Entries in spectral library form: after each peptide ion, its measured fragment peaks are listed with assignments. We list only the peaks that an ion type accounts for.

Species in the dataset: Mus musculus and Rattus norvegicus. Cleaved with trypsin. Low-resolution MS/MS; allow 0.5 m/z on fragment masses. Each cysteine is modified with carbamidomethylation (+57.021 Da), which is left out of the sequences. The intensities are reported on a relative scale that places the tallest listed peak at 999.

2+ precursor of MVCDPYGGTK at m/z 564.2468
203.01 ... 174 a2, 231.01 ... 111 b2, 362.21 ... 35 y4, 391.09 ... 105 b3, 449.12 ... 222 y8++
498.72 ... 104 y9++, 506.13 ... 99 b4, 525.29 ... 51 y5, 622.24 ... 439 y6, 737.27 ... 317 y7
738.17 ... 46 y7 M+1, 766.37 ... 24 b6, 897.34 ... 999 y8, 898.22 ... 32 y8 M+1, 996.50 ... 67 y9
Assignment confidence: confident